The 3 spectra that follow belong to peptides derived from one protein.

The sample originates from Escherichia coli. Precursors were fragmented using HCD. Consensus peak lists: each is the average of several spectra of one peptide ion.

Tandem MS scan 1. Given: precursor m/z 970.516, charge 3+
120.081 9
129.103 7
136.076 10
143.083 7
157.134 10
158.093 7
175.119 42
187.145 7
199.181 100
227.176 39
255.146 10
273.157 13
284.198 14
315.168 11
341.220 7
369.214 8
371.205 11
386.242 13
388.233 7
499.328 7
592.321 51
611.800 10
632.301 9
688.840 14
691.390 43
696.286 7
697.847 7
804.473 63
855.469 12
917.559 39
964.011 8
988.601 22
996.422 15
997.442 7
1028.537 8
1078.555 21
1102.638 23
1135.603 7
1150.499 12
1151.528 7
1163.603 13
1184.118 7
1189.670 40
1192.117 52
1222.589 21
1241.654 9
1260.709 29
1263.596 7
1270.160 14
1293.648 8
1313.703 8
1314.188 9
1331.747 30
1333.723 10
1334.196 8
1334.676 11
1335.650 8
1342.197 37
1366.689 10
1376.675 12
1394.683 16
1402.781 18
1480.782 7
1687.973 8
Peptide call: IIGSGVGGITETDATLAAASNAILVGFNVR and a sodium ion in place of a proton (+21.982 Da), position not fixed by the fragments, firm
Peaks accounted for: 120.08 immonium F, 143.08 internal-AA, 158.09 y1-NH3, 175.12 y1, 199.18 a2, 227.18 b2, 284.20 b3, 315.17 internal-IGSG, 371.21 y3-NH3, 388.23 y3, 592.32 y5, 691.39 y6, 804.47 y7, 917.56 y8, 988.60 y9, 1078.56 y21^2+, 1102.64 y10, 1163.60 y23^2+, 1189.67 y11, 1192.12 y24^2+, 1222.59 b13, 1241.65 y25^2+, 1260.71 y12, 1270.16 y26^2+, 1293.65 b14, 1331.75 y13, 1342.20 y28^2+, 1366.69 a15, 1376.68 b15-H2O, 1394.68 b15, 1402.78 y14, 1687.97 y17

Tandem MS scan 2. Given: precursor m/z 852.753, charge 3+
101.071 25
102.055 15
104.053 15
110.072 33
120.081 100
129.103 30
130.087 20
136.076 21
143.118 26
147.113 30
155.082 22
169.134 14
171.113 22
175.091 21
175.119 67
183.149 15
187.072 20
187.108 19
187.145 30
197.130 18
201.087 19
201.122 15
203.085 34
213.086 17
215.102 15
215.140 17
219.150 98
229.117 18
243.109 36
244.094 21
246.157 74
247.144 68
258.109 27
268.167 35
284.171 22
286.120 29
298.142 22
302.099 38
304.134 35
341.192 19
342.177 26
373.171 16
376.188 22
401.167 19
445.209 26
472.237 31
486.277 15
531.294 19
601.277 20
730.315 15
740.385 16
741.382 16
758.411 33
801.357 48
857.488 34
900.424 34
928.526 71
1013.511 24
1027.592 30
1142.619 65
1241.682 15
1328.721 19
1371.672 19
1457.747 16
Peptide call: MATINQVIDQETAQLVAEEMGHK, firm
Peaks accounted for: 101.07 immonium Q, 102.06 immonium E, 104.05 immonium M, 110.07 immonium H, 129.10 y1-H2O, 130.09 y1-NH3, 147.11 y1, 175.09 a2, 203.09 b2, 284.17 y2, 286.12 b3-H2O, 304.13 b3, 341.19 y3, 342.18 internal-NQV, 472.24 y4, 601.28 y5, 730.32 y6, 740.39 b7-H2O, 801.36 y7, 900.42 y8, 1013.51 y9

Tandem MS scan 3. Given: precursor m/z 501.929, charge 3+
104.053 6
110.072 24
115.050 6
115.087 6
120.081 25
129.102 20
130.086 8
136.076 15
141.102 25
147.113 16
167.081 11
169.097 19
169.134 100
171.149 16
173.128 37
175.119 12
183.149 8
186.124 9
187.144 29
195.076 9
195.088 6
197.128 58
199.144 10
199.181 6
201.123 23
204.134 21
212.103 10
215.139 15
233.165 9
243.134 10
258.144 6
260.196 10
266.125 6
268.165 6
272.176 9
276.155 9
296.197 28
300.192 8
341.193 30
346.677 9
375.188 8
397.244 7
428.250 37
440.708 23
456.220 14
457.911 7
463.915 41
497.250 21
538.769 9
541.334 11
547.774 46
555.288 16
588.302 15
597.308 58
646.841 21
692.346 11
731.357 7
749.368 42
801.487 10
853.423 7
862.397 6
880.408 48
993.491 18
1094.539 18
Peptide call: [Carbamyl]-APVVTIMGHVDHGK, firm
Peaks accounted for: 104.05 immonium M, 110.07 immonium H, 115.05 b1, 129.10 y1-H2O, 130.09 y1-NH3, 147.11 y1, 169.13 internal-PV-CO, 171.15 internal-VV-CO, 173.13 internal-VT-CO, 186.12 y2-H2O, 187.14 internal-TI-CO, 195.09 internal-GH, 197.13 internal-PV, 199.14 internal-VV, 201.12 internal-VT, 204.13 y2, 212.10 b2, 215.14 internal-TI, 296.20 internal-PVV, 300.19 internal-VVT, 341.19 y3, 346.68 y6^2+, 375.19 y7^2+, 397.24 internal-PVVT, 440.71 y8^2+, 456.22 y4, 463.92 y13^3+, 497.25 y9^2+, 538.77 y10-H2O^2+, 547.77 y10^2+, 555.29 y5, 588.30 y11-H2O^2+, 597.31 y11^2+, 646.84 y12^2+, 692.35 y6, 731.36 y7-H2O, 749.37 y7, 862.40 y8-H2O, 880.41 y8, 993.49 y9, 1094.54 y10

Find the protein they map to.
Translation initiation factor IF-2 (infB, P0A705).

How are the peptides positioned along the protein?
MATINQVIDQETAQLVAEEMGHK (342-364), APVVTIMGHVDHGK (391-404), IIGSGVGGITETDATLAAASNAILVGFNVR (720-749).

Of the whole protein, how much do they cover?
Covered: 67 of 890 residues = 8%.